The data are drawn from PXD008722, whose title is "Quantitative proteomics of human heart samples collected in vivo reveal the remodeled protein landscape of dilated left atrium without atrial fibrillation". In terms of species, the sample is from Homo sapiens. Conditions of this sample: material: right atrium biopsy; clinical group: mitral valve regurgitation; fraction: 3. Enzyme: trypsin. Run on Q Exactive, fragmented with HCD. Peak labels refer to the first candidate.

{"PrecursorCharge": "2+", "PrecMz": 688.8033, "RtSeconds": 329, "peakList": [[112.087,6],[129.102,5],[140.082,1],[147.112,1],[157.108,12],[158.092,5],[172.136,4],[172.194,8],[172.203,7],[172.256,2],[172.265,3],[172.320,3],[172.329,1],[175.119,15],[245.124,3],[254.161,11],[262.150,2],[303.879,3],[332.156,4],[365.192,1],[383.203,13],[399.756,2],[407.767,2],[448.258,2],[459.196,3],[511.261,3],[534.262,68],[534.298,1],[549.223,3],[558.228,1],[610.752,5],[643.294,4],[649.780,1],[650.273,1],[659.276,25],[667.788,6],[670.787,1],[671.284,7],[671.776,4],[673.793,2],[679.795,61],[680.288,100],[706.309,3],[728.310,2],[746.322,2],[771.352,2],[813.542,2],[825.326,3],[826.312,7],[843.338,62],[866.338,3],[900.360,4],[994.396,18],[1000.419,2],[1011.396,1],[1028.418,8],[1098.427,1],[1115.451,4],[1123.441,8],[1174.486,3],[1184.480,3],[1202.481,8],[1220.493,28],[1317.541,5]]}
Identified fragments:
112.087,immonium R-NH3
157.108,y1-H2O
158.092,y1-NH3
175.119,y1
245.124,y2-NH3
254.161,b2
262.150,y2
332.156,y3-NH3
365.192,b3-H2O
383.203,b3
511.261,b5
534.262,y5
549.223,b11-H2O++
558.228,b11++
610.752,y12++
643.294,a6
671.284,b6
679.795,p-H2O++
680.288,p-NH3++
706.309,y7
728.310,b7
825.326,b8-H2O
826.312,b8-NH3
843.338,b8
866.338,y8
900.360,b9
994.396,y10
1000.419,a10
1011.396,b10-NH3
1028.418,b10
1098.427,b11-NH3
1115.451,b11
1123.441,y11
1174.486,a12
1184.480,b12-H2O
1202.481,b12
1220.493,y12
Likeliest peptide: RPEGAC(cam)GDGQSSR, 99%
Formula: C51H85N21O22S | Calculated mass: 1375.5899 Da | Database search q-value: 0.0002 | Source protein: Transforming acidic coiled-coil-containing protein 2 (TACC2, O95359) | Protein positions: 948-960 | Species: Homo sapiens | Precursor neutral mass: 1375.592 Da